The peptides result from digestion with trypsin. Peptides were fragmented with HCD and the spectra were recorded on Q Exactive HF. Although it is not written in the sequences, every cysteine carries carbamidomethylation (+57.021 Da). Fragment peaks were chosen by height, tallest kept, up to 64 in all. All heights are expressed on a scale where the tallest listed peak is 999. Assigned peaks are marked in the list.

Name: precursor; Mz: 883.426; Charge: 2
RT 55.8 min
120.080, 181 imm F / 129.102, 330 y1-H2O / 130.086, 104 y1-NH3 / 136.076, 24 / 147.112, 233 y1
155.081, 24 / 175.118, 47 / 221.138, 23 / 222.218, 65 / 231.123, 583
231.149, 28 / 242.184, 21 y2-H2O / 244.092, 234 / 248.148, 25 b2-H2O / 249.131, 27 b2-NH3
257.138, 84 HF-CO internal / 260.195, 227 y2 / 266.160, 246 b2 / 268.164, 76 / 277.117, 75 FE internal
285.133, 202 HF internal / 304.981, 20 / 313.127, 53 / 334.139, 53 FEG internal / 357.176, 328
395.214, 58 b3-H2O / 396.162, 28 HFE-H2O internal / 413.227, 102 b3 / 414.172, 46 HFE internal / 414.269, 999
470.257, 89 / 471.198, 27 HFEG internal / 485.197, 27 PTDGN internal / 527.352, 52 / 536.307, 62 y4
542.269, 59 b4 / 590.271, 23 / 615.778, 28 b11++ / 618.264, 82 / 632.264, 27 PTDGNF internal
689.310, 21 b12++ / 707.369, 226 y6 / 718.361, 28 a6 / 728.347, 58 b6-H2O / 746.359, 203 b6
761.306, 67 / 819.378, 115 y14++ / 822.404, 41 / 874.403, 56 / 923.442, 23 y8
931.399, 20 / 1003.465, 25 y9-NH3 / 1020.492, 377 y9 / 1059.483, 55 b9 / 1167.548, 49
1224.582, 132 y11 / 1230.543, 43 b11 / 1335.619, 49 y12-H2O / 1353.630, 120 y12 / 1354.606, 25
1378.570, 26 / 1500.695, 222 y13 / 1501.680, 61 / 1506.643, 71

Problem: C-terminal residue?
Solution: It is lysine (K).

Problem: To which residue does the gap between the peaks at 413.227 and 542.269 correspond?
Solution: The gap is 129.042, which matches glutamate (E), residue mass 129.043.

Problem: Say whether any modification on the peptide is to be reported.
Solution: Negative.

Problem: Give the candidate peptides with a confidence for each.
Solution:
1. KHFEGFPTDGNFELK (confidence 99%)

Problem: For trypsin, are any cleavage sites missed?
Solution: Yes, 1: after K1.

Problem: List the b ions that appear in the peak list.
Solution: b2, b3, b4, b6, b9, b11 and b12.

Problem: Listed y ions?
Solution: y1, y2, y4, y6, y8, y9, y11, y12, y13 and y14.